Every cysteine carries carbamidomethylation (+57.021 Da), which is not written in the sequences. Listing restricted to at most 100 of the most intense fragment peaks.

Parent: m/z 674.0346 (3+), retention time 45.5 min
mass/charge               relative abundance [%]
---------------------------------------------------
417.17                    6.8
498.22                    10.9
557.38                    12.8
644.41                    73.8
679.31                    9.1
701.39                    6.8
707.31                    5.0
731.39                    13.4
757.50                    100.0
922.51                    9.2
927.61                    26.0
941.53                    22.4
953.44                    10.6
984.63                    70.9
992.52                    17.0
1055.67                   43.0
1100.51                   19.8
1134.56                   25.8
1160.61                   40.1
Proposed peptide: SNNTVYNATAGGIISK(fo)ILR
Confidence in the match: 40%
Precursor neutral mass: 2019.082 Da
What each peak is: y4 557.38 | y5 644.41 | y6 757.50 | y8 927.61 | y9 984.63 | y10 1055.67 | b4 417.17 | b6 679.31 | b5-H2O 498.22

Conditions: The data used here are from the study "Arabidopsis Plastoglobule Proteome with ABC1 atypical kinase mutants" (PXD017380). Sample: Arabidopsis thaliana. Sample conditions: strain: Col-0; time: 2.5 weeks growth; medium: soil, 16 hour photoperiod. Peptides were generated by digestion with trypsin. MS instrument: Q Exactive.